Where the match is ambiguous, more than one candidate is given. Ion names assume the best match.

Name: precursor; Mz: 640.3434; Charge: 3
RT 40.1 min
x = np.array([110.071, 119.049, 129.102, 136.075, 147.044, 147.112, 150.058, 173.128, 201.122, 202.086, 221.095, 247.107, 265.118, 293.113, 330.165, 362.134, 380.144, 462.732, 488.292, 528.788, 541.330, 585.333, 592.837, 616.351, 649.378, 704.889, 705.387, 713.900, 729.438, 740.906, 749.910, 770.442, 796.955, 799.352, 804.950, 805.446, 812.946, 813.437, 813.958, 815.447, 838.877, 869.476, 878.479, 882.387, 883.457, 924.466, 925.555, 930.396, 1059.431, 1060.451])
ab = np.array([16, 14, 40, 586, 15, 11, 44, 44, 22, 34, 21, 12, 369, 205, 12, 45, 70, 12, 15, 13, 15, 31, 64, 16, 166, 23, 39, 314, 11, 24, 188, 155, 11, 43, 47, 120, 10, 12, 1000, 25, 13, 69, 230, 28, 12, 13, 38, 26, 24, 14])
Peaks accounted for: 147.112 y1, 488.292 y4, 616.351 y5, 729.438 y6, 925.555 y8, 541.330 y9^2, 592.837 y10^2, 649.378 y11^2, 713.900 y12^2, 770.442 y13^2, 813.958 y14^2, 878.479 y15^2, 293.113 b2, 380.144 b3, 129.102 y1-18, 704.889 y12-18^2, 705.387 y12-17^2, 804.950 y14-18^2, 805.446 y14-17^2, 869.476 y15-18^2, 362.134 b3-18, 265.118 a2, 173.128 int SL-28, 201.122 int SL, 330.165 int ESL, 136.075 immonium Y
Candidate: YESLELCRPVLQQGRK
Conf.: 99%
Other contenders: none
Elemental formula: C83H139N25O25S
Theoretical neutral mass: 1918.0095 Da
Backbone bonds with an ion: 12 of 15
Residues the ladder does not order: P9-V10, Q13-R15

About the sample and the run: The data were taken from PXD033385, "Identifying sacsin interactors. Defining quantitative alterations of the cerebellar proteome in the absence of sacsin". Organisms in this study: Homo sapiens and Mus musculus. Conditions of this sample: strain: C57BL/6; material: cerebellum; genotype: Sacs knockout; extract: whole tissue lysate (8 M urea); method: Orbitrap Exploris 480. Protease used: trypsin. Precursors were fragmented using HCD.